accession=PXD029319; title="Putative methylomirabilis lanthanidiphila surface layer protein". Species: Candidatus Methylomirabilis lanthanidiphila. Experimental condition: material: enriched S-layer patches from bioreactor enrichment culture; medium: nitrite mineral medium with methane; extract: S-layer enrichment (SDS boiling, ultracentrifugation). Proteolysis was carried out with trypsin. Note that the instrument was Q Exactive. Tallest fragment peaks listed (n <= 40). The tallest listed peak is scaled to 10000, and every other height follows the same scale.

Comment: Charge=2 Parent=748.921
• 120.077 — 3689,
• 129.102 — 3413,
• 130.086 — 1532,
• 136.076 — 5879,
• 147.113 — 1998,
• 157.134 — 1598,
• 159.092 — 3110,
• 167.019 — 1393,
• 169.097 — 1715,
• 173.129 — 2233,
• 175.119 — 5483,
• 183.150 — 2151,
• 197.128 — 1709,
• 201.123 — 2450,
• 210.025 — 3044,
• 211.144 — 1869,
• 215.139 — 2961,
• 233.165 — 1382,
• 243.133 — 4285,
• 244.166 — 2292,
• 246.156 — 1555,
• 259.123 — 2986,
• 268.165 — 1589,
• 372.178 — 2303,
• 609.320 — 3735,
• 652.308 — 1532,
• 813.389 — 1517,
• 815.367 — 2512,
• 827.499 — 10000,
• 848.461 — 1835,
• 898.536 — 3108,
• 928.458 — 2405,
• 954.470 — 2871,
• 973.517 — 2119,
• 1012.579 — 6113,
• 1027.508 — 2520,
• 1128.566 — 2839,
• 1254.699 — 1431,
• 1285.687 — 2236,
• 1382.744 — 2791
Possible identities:
1) IEELNAPVITLER: 0.99
Modified residues: none
Chemical formula: C66H113N17O22
Monoisotopic mass: 1495.8246 Da
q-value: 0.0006
Protein match: Chromosome partition protein Smc (smc, A0A564ZI97)
Measured neutral mass: 1495.827 Da
Order not shown by the fragments: I1-E2, P7-E12
Assigned peaks: 175.119 is y1; 215.139 is a2; 243.133 is b2; 268.165 is internal APV; 372.178 is b3; 827.499 is y7; 898.536 is y8; 1012.579 is y9; 1254.699 is y11